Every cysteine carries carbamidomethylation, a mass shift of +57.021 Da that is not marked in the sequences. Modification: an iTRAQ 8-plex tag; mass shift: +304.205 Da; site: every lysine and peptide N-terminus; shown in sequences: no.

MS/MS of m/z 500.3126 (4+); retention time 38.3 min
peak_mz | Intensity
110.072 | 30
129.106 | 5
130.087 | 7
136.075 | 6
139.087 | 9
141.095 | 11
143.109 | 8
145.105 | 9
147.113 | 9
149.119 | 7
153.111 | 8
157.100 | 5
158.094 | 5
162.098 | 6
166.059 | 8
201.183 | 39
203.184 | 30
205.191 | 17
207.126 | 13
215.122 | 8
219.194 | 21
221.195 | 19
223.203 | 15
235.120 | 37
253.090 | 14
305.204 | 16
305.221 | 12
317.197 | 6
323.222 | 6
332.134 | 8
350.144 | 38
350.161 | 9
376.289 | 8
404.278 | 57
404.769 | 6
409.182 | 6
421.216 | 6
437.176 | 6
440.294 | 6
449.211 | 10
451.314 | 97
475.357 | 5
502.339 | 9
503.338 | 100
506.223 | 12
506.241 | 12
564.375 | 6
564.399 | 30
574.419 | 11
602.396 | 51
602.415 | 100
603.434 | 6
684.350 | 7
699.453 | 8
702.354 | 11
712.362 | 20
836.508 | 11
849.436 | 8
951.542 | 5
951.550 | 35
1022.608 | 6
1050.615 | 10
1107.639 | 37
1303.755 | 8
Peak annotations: 110.072 = H immonium, 350.144 = internal PHD, 404.278 = b1, 409.182 = internal HDVG, 449.211 = internal VPHD, 451.314 = y1, 564.399 = y2, 574.419 = a3, 602.415 = b3, 951.550 = b6, 1050.615 = b7, 1107.639 = b8, 1303.755 = b10-H2O
Possible identities:
1. VVVPHDVGLTILK	0.90
Explained intensity: 41%
Cleavages seen: 7 of 12
Organism: Felis catus
Measured neutral mass: 1997.221 Da
Order taken from the database: P4-D6, L9-I11

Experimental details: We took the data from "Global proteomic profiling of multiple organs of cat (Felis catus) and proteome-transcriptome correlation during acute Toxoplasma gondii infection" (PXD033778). The material is from Felis catus. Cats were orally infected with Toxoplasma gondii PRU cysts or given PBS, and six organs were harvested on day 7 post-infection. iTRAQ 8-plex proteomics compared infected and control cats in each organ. Recorded for this sample: time: 7 days post-infection. Enzymatic digestion was performed using trypsin. Measured on TripleTOF 5600.